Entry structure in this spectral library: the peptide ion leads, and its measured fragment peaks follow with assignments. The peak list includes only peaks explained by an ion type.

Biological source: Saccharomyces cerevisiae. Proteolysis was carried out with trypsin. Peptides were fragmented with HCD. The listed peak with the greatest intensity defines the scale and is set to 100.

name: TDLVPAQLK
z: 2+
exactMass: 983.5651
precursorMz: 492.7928
mz: [101.071, 129.103, 130.087, 147.113, 189.088, 217.083, 260.197, 278.678, 297.158, 330.169, 410.240, 556.347, 655.418, 768.510]
intensity: [12.59, 66.36, 27.93, 37.38, 23.03, 51.61, 11.40, 10.10, 50.88, 44.92, 18.79, 100.00, 19.18, 9.81]
annotation: ["Q immonium", "y1-H2O", "y1-NH3", "y1", "a2", "b2", "y2", "y5^2", "internal PAQ", "b3", "internal PAQL", "y5", "y6", "y7"]
Est. probability: 99%

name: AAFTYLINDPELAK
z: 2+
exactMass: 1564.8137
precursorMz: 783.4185
mz: [115.087, 120.081, 136.076, 143.082, 147.113, 218.151, 221.130, 227.104, 231.113, 237.124, 249.125, 265.120, 277.155, 290.151, 331.236, 340.188, 373.189, 378.206, 391.198, 411.225, 536.253, 557.332, 649.340, 672.362, 786.403, 899.488, 1012.573, 1175.636, 1276.685]
intensity: [7.92, 86.87, 17.65, 9.37, 9.28, 11.02, 8.23, 8.78, 12.54, 11.52, 14.34, 10.29, 6.82, 13.54, 12.47, 11.98, 21.64, 6.42, 12.42, 9.69, 13.59, 100.00, 7.06, 11.61, 44.14, 56.05, 49.58, 29.93, 12.68]
annotation: ["a2", "F immonium", "Y immonium", "b2", "y1", "y2", "internal FT-CO", "internal PE", "internal FT-H2O", "internal TY-CO", "internal FT", "internal TY", "internal YL", "b3", "y3", "internal PEL", "b4-H2O", "internal TYL", "b4", "internal PELA", "b5-H2O", "y5", "b6-H2O", "y6", "y7", "y8", "y9", "y10", "y11"]
Est. probability: 99%

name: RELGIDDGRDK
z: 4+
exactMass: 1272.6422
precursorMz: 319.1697
mz: [129.102, 258.159, 286.152, 353.165, 399.238, 456.256, 475.267, 705.321]
intensity: [33.91, 24.59, 100.00, 55.87, 27.02, 59.37, 43.69, 48.64]
annotation: ["y1-H2O", "a2", "b2", "y6^2", "b3", "b4", "y4", "y6"]
Est. probability: 99%

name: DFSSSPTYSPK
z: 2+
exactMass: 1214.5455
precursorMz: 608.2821
mz: [120.081, 129.103, 136.076, 235.109, 244.167, 263.103, 331.199, 692.371, 704.299, 779.395, 866.430, 935.458, 953.462]
intensity: [19.07, 41.75, 14.94, 100.00, 45.21, 20.09, 13.38, 30.03, 11.61, 11.93, 16.97, 9.84, 39.75]
annotation: ["F immonium", "y1-H2O", "Y immonium", "a2", "y2", "b2", "y3", "y6", "b7-H2O", "y7", "y8", "y9-H2O", "y9"]
Est. probability: 99%